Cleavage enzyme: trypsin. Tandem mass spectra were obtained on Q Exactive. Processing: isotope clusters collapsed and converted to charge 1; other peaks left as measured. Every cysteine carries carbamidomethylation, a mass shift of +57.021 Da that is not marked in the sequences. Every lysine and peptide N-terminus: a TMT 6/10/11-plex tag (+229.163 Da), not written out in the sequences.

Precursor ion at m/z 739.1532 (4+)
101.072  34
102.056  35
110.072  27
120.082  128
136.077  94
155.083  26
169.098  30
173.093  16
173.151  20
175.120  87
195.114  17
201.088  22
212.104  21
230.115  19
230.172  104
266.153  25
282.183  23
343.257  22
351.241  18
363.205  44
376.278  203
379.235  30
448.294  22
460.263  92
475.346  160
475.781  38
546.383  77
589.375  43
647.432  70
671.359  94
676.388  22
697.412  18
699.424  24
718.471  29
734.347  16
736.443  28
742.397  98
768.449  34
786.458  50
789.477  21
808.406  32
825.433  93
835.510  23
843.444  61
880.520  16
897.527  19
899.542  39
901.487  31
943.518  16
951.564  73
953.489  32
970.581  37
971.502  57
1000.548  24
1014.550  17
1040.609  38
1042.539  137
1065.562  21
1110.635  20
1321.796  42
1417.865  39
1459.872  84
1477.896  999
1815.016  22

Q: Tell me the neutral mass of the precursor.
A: Evaluating 4 × (m/z − 1.00728) gives 2952.584 Da.

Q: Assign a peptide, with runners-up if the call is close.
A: TEPNATQAPPPAILFVDDEATAVK
Probability: 0.99

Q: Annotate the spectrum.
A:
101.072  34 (imm(Q))
102.056  35 (imm(E))
110.072  27 (unknown)
120.082  128 (imm(F))
136.077  94 (unknown)
155.083  26 (unknown)
169.098  30 (unknown)
173.093  16 (unknown)
173.151  20 (unknown)
175.120  87 (unknown)
195.114  17 (unknown)
201.088  22 (unknown)
212.104  21 (unknown)
230.115  19 (unknown)
230.172  104 (tag ion)
266.153  25 (internal APP)
282.183  23 (internal PAI)
343.257  22 (unknown)
351.241  18 (unknown)
363.205  44 (internal APPP)
376.278  203 (y1)
379.235  30 (internal PPAI)
448.294  22 (unknown)
460.263  92 (b2)
475.346  160 (y2)
475.781  38 (unknown)
546.383  77 (y3)
589.375  43 (internal PPPAIL)
647.432  70 (y4)
671.359  94 (b4)
676.388  22 (unknown)
697.412  18 (unknown)
699.424  24 (unknown)
718.471  29 (y5)
734.347  16 (unknown)
736.443  28 (unknown)
742.397  98 (b5)
768.449  34 (unknown)
786.458  50 (unknown)
789.477  21 (unknown)
808.406  32 (unknown)
825.433  93 (b6-H2O)
835.510  23 (unknown)
843.444  61 (b6)
880.520  16 (unknown)
897.527  19 (unknown)
899.542  39 (unknown)
901.487  31 (unknown)
943.518  16 (unknown)
951.564  73 (unknown)
953.489  32 (b7-H2O)
970.581  37 (unknown)
971.502  57 (b7)
1000.548  24 (unknown)
1014.550  17 (a8)
1040.609  38 (unknown)
1042.539  137 (b8)
1065.562  21 (unknown)
1110.635  20 (unknown)
1321.796  42 (unknown)
1417.865  39 (unknown)
1459.872  84 (unknown)
1477.896  999 (unknown)
1815.016  22 (y15)